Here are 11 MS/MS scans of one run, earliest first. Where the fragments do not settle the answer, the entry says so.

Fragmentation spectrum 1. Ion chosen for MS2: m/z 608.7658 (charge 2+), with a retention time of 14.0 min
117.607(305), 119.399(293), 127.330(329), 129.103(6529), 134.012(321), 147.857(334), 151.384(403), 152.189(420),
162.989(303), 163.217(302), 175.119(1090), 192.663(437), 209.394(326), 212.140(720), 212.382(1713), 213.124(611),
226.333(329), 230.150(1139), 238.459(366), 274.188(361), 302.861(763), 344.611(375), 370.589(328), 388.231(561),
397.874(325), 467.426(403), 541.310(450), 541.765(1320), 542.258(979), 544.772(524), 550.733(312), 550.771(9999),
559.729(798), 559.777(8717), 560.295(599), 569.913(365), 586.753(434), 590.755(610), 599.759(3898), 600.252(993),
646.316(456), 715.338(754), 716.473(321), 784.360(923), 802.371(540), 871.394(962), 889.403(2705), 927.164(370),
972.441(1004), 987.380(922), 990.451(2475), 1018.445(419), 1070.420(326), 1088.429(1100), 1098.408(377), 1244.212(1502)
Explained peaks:
mz,ion
175.119,y1
274.188,y2
388.231,y3
646.316,y5
987.380,y8
1088.429,y9
230.150,b2
715.338,y6-H3PO4
802.371,y7-H3PO4
889.403,y8-H3PO4
990.451,y9-H3PO4
1070.420,y9-H2O
212.140,b2-H2O
213.124,b2-NH3
559.777,parent-H3PO4^2
599.759,parent-H2O^2
600.252,parent-NH3^2
Potential peptides:
1. KTSSS(+79.97)EENVR (confidence 0.90)
2. KTSS(+79.97)SEENVR (confidence 0.10)
Localization is not certain.
Explained intensity: 42%
Protein: Metabotropic glycine receptor (GPR158, Q5T848)
Precursor neutral mass: 1215.517 Da

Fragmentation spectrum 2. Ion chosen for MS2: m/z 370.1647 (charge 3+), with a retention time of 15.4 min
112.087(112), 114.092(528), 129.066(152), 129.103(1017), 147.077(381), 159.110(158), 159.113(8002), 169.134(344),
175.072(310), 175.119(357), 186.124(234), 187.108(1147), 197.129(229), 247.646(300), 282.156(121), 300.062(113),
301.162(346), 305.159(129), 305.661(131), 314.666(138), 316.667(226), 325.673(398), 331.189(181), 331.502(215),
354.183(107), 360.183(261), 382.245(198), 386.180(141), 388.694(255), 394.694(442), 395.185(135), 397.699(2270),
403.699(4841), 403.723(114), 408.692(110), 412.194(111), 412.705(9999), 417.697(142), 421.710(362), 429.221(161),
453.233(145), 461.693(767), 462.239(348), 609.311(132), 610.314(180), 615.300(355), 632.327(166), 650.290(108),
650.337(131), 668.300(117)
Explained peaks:
mz,ion
175.119,y1
247.646,y3^2
461.693,y7^2
187.108,b2
282.156,y4-H3PO4^2
650.337,y5-H3PO4
325.673,y5-H3PO4^2
412.705,y7-H3PO4^2
462.239,y8-H3PO4^2
159.113,a2
147.077,int. SS-CO
175.072,int. SS
112.087,immonium R-NH3
Potential peptides:
1. SVSSSS(+79.97)YRR (confidence 0.85)
2. SVSSS(+79.97)SYRR (confidence 0.10)
Localization is not certain.
Explained intensity: 60%
Protein: Vimentin (VIM, P08670)
Precursor neutral mass: 1107.472 Da

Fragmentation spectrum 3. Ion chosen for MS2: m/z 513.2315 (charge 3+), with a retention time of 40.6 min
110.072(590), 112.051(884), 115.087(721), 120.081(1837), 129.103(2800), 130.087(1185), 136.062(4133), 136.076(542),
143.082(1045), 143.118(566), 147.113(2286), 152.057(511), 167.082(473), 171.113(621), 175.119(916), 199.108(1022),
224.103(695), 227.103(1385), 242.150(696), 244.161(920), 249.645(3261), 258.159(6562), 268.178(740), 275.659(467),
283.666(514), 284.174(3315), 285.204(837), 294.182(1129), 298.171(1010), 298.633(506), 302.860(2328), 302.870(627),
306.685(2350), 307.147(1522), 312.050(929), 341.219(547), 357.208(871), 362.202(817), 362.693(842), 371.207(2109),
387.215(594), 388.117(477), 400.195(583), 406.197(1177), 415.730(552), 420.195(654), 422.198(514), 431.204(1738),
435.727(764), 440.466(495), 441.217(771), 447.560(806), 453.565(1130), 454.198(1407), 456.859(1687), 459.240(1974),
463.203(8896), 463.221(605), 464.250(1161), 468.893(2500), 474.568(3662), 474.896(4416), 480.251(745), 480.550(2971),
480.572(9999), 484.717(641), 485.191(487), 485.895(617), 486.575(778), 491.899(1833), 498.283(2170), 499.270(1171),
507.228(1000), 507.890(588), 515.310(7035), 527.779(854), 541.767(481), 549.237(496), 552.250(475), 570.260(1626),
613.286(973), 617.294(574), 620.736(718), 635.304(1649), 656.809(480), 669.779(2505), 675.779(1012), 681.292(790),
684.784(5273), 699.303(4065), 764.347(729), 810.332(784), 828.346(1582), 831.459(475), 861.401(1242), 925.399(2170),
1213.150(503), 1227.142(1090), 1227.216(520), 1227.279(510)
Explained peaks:
mz,ion
147.113,y1
294.182,y2
441.217,y3
570.260,y4
699.303,y5
828.346,y6
925.399,y7
463.203,y7^2
285.204,b2
613.286,b4
307.147,b4^2
420.195,b6^2
484.717,b7^2
549.237,b8^2
129.103,y1-H2O
130.087,y1-NH3
552.250,y4-H2O
635.304,y5-CH4SO
681.292,y5-H2O
764.347,y6-CH4SO
810.332,y6-H2O
861.401,y7-CH4SO
431.204,y7-CH4SO^2
454.198,y7-H2O^2
268.178,b2-NH3
515.310,b4-H3PO4
258.159,b4-H3PO4^2
298.633,b4-NH3^2
306.685,b5-H3PO4^2
371.207,b6-H3PO4^2
435.727,b7-H3PO4^2
480.572,parent-H3PO4^3
491.899,parent-CH4SO^3
507.228,parent-H2O^3
199.108,int. PE-CO
227.103,int. PE
485.191,int. RFT(+79.97)
120.081,immonium F
Potential peptides:
1. KRFT(+79.97)PEEEM(+15.99)FK (confidence 0.99)
Explained intensity: 51%
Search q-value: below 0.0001
Protein: Ankyrin-2 (ANK2, Q01484)
Precursor neutral mass: 1536.673 Da

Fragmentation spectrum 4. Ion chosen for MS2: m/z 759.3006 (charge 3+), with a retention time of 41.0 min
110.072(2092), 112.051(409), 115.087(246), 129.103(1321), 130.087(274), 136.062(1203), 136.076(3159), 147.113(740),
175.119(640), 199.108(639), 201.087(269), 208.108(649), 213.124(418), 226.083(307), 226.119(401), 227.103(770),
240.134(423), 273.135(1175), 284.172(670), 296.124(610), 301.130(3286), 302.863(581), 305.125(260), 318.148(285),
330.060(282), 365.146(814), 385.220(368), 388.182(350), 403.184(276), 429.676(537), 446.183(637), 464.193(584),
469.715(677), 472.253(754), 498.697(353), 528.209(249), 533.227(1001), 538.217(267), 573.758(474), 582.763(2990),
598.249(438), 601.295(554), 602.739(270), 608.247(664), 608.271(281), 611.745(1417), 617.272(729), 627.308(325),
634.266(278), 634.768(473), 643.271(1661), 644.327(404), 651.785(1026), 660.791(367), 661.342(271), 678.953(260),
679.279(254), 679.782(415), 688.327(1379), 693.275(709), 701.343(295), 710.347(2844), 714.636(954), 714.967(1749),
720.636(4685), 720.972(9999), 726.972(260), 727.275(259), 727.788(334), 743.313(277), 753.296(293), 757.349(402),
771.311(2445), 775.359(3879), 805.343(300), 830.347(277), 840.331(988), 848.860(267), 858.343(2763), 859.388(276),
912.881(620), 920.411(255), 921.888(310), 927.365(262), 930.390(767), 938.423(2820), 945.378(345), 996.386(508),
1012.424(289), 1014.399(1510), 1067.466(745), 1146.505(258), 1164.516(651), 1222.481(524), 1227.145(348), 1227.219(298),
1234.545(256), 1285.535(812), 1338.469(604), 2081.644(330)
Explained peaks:
mz,ion
147.113,y1
284.172,y2
385.220,y3
472.253,y4
601.295,y5
688.327,y6
775.359,y7
388.182,y7^2
938.423,y8
469.715,y8^2
1067.466,y9
1164.516,y10
582.763,y10^2
753.296,y13^2
301.130,b2
464.193,b3
608.247,b5
771.311,b6
858.343,b7
429.676,b7^2
945.378,b8
1338.469,b11
129.103,y1-H2O
130.087,y1-NH3
757.349,y7-H2O
920.411,y8-H2O
1146.505,y10-H2O
573.758,y10-H2O^2
617.272,y11-H3PO4^2
660.791,y12-H3PO4^2
446.183,b3-H2O
840.331,b7-H2O
927.365,b8-H2O
1014.399,b9-H3PO4
273.135,a2
743.313,a6
830.347,a7
199.108,int. PE-CO
227.103,int. PE
693.275,int. PEYSSE
110.072,immonium H
136.076,immonium Y
Potential peptides:
1. HYYSGYSSS(+79.97)PEYSSESTHK (confidence 0.99)
Explained intensity: 50%
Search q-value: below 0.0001
Protein: Protein phosphatase 1 regulatory subunit 29 (ELFN2, Q5R3F8)
Precursor neutral mass: 2274.880 Da

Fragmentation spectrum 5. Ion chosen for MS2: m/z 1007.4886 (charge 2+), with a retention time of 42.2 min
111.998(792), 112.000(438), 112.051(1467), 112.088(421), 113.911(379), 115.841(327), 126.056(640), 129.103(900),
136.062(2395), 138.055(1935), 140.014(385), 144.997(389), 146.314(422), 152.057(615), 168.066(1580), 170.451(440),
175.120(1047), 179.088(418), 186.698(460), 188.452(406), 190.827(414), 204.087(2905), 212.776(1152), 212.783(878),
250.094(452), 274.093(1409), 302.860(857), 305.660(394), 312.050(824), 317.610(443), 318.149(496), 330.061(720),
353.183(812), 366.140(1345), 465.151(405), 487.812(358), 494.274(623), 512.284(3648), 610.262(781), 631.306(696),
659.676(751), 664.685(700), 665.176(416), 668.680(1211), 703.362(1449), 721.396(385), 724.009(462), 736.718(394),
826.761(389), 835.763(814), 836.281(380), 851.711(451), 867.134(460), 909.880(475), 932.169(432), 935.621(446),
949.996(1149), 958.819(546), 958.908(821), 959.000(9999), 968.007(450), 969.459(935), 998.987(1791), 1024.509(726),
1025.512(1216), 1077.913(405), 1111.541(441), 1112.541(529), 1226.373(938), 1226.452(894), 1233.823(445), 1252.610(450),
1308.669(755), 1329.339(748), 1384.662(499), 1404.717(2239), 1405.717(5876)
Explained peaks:
mz,ion
175.120,y1
631.306,y5
1024.509,y9
1111.541,y10
1404.717,y13
610.262,b5
512.284,b5-H3PO4
112.088,immonium R-NH3
1112.541,y10 isotope
Potential peptides:
1. AKTQT(+79.97)PPVSPAPQPTEER (confidence 0.75)
2. AKT(+79.97)QTPPVSPAPQPTEER (confidence 0.15)
Localization is not certain.
Protein: Src substrate cortactin (CTTN, Q14247)
Precursor neutral mass: 2012.963 Da

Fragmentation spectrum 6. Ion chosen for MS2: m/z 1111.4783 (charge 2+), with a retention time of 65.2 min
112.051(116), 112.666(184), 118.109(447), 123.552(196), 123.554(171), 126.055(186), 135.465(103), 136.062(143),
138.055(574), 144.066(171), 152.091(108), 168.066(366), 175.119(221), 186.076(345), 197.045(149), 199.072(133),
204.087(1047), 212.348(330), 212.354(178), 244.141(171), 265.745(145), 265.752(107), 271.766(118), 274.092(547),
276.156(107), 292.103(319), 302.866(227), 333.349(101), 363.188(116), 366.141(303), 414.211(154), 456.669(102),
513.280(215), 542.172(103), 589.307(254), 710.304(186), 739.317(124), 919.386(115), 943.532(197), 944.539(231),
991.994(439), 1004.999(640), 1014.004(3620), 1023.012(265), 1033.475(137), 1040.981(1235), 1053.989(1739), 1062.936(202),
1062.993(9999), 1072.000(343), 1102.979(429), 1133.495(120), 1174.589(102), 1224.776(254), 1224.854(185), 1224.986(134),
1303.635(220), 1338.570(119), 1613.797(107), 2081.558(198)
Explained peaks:
mz,ion
175.119,y1
589.307,y6
943.532,y9
244.141,b2
739.317,b6
414.211,b4-H3PO4
513.280,b5-H3PO4
1102.979,parent-NH3^2
944.539,y9 isotope
Potential peptides:
1. SRTS(+79.97)VQT(+79.97)EDDQLIAGQSAR (confidence 0.45)
2. SRT(+79.97)SVQT(+79.97)EDDQLIAGQSAR (confidence 0.25)
3. S(+79.97)RTSVQT(+79.97)EDDQLIAGQSAR (confidence 0.15)
4. something unlisted (confidence 0.15)
Localization is not certain.
Precursor neutral mass: 2220.942 Da

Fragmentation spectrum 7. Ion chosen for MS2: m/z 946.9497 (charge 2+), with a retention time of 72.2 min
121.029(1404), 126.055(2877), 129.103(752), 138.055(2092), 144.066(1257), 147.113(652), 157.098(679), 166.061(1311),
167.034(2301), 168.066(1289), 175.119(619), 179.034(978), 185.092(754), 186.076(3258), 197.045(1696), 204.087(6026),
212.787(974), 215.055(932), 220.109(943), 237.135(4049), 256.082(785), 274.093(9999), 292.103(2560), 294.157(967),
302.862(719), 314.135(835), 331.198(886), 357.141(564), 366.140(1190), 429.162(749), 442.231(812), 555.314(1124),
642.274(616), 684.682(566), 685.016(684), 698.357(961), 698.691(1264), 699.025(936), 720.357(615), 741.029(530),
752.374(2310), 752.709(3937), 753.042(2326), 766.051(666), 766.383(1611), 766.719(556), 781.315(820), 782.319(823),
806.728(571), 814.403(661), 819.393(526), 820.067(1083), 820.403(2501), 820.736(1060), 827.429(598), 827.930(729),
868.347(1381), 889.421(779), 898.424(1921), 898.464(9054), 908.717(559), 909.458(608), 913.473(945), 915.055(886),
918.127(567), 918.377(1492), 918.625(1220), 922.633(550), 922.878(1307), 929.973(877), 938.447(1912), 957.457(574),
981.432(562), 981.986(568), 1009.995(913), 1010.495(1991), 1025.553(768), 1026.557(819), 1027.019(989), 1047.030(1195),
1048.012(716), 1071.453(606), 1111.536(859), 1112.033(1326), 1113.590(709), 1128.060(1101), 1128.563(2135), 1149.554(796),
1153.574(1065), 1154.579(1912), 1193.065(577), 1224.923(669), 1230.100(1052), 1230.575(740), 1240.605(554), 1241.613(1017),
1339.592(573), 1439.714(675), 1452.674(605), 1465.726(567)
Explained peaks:
mz,ion
147.113,y1
331.198,y3
781.315,y7
868.347,y8
981.432,y9
185.092,b2
314.135,b3
442.231,b4
555.314,b5
1025.553,b9
698.357,b13^2
129.103,y1-H2O
1240.605,y12-H3PO4
157.098,a2
782.319,y7 isotope
1026.557,b9 isotope
Potential peptides:
1. SPEKIEEVLSPEGS(+79.97)PSK (confidence 0.70)
2. SPEKIEEVLSPEGSPS(+79.97)K (confidence 0.10)
3. something unlisted (confidence 0.20)
Localization is not certain.
Protein: Gamma-adducin (ADD3, Q9UEY8)
Precursor neutral mass: 1891.885 Da

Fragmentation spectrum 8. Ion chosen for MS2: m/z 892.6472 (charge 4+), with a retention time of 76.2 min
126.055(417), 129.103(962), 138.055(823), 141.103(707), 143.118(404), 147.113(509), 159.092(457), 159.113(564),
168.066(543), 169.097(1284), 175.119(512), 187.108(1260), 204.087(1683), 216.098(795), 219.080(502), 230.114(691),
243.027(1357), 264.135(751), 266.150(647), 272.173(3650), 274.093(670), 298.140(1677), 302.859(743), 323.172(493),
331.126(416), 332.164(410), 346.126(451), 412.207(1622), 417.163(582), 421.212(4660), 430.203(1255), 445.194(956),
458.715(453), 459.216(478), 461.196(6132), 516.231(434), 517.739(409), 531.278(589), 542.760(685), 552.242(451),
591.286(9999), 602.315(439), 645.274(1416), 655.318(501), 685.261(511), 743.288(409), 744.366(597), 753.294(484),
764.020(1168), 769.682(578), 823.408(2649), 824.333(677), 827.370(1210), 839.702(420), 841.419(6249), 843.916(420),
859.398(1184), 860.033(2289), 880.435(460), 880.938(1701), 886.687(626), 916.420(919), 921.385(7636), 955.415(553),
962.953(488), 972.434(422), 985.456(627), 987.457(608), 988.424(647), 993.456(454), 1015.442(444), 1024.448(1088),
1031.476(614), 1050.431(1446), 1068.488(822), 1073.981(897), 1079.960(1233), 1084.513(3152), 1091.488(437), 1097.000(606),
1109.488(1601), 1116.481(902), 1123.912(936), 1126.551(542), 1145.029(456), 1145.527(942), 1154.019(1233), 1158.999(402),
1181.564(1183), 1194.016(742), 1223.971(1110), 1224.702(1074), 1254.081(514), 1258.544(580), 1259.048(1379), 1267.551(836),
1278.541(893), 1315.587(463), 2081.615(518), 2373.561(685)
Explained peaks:
mz,ion
147.113,y1
531.278,y5
602.315,y6
859.398,y8
430.203,y8^2
916.420,y9
458.715,y9^2
987.457,y10
1084.513,y11
542.760,y11^2
1181.564,y12
591.286,y12^2
1068.488,y22^2
1097.000,y23^2
1145.527,y24^2
764.020,y24^3
993.456,y31^3
1278.541,b12
1194.016,b24^2
129.103,y1-H2O
1145.029,b24-H3PO4^2
266.150,int. APP
298.140,int. EAP
323.172,int. PPAG
685.261,int. PPS(+79.97)PPE
459.216,y9^2 isotope
Potential peptides:
1. VEPPS(+79.97)PPEGPPNPGPDGGKQDGEAPPAGPC(+57.02)APATDK (confidence 0.90)
Explained intensity: 27%
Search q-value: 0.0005
Protein: CRACD-like protein (CRACDL, Q6NV74)
Precursor neutral mass: 3566.560 Da

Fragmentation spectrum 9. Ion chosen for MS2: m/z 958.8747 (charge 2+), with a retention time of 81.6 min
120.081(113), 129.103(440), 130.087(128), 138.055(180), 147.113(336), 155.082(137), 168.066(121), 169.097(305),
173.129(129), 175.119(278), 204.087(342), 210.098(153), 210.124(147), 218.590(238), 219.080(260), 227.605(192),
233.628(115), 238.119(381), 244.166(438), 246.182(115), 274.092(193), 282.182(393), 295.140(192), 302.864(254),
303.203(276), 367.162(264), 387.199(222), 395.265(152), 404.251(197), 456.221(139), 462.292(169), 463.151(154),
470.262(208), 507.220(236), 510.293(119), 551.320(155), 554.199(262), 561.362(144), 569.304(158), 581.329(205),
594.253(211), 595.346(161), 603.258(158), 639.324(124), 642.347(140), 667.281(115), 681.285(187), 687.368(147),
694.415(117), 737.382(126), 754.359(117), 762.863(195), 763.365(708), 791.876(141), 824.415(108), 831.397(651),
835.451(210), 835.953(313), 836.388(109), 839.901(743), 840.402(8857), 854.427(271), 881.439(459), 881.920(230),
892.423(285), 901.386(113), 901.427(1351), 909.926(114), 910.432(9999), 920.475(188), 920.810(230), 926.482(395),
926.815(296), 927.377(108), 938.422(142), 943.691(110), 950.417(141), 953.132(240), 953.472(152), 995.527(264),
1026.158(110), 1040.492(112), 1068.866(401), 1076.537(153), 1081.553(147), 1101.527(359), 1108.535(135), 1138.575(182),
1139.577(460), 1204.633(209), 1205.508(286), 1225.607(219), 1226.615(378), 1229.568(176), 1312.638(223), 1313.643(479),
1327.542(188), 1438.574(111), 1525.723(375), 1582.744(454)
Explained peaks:
mz,ion
175.119,y1
387.199,y3
554.199,y4
667.281,y5
219.080,b2
463.151,b4
456.221,y4-H3PO4
569.304,y5-H3PO4
155.082,b2-CH4SO
Potential peptides:
1. M(+15.99)ADEQGDMDLQIS(+79.97)PDR (confidence 0.85)
2. something unlisted (confidence 0.15)
Explained intensity: 4%
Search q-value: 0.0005
Protein: Ankyrin-2 (ANK2, Q01484)
Precursor neutral mass: 1915.735 Da

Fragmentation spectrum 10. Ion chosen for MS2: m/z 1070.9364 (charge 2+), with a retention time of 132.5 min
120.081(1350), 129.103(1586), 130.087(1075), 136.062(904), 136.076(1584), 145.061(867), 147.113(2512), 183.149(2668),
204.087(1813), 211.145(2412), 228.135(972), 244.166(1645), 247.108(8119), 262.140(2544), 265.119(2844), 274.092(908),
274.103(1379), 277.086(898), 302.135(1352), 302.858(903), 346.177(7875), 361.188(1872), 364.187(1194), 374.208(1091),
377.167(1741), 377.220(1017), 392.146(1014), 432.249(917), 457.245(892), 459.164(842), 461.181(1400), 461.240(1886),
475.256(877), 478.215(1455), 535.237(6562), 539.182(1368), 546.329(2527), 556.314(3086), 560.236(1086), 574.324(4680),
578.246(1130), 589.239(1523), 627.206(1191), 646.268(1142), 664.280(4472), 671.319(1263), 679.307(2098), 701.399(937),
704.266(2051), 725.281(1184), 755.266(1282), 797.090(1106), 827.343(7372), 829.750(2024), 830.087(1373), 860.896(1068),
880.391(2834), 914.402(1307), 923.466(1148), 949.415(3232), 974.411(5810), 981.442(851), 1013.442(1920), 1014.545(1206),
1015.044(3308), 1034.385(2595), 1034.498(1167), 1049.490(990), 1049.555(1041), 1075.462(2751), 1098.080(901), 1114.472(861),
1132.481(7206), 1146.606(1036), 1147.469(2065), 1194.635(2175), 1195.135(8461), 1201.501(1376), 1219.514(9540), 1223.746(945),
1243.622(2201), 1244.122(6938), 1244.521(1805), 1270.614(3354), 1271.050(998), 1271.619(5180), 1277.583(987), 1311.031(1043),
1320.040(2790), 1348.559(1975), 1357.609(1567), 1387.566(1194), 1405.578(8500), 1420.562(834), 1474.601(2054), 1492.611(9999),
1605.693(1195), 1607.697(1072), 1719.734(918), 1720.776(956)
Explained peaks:
mz,ion
147.113,y1
377.220,y3
923.466,y9
1270.614,y12
129.103,y1-H2O
130.087,y1-NH3
914.402,y17-H3PO4^2
120.081,immonium F
136.076,immonium Y
1271.619,y12 isotope
Potential peptides:
1. GASS(+79.97)PDM(+15.99)EPSYGGGLFDMVK (confidence 0.85)
2. something unlisted (confidence 0.15)
Explained intensity: 9%
Protein: Auxilin (DNAJC6, O75061)
Precursor neutral mass: 2139.858 Da

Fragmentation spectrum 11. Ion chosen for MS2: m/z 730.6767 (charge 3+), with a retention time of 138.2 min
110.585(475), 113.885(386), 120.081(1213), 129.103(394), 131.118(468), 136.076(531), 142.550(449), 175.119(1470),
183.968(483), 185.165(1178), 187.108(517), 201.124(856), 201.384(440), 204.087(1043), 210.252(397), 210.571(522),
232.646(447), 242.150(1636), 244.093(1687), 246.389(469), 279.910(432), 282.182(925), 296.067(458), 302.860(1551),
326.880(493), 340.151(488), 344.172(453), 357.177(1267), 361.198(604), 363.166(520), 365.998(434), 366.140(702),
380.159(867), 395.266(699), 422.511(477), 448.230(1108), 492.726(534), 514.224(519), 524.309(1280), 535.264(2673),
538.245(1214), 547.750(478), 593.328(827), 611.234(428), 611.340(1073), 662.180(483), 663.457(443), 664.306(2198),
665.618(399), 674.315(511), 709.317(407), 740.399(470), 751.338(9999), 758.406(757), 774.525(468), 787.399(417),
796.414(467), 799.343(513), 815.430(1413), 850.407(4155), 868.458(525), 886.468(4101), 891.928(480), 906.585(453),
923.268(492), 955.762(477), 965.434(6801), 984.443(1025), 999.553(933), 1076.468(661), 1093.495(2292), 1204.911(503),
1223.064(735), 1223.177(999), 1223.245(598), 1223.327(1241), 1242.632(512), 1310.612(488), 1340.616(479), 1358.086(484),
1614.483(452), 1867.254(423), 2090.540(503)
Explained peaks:
mz,ion
175.119,y1
361.198,y2
448.230,y3
535.264,y4
664.306,y5
751.338,y6
850.407,y7
965.434,y8
1093.495,y9
380.159,b3
709.317,b6
984.443,b9
1340.616,b12
344.172,y2-NH3
1076.468,y9-NH3
538.245,y9-H2O^2
282.182,b3-H3PO4
395.266,b4-H3PO4
524.309,b5-H3PO4
611.340,b6-H3PO4
758.406,b7-H3PO4
815.430,b8-H3PO4
886.468,b9-H3PO4
999.553,b10-H3PO4
1242.632,b12-H3PO4
185.165,a2
187.108,int. VS
242.150,int. LQ
244.093,int. QD
357.177,int. LQD
363.166,int. SFGA
120.081,immonium F
Potential peptides:
1. VLS(+79.97)IESFGALQDVSESSWR (confidence 0.98)
Explained intensity: 67%
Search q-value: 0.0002
Protein: Kinase non-catalytic C-lobe domain-containing protein 1 (KNDC1, Q76NI1)
Precursor neutral mass: 2189.008 Da

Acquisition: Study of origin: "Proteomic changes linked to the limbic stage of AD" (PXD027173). Sample species: Homo sapiens. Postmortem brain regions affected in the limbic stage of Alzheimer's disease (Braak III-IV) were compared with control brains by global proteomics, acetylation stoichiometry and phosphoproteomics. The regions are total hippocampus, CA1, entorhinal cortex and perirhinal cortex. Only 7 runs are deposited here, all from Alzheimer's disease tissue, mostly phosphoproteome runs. Sample conditions: material: brain tissue, entorhinal cortex; clinical group: Alzheimer's disease (Braak stage III-IV); extract: Fe(III)-IMAC phosphopeptide enrichment. Protease: trypsin. The instrument in this experiment was Q Exactive HF; ions were fragmented by HCD.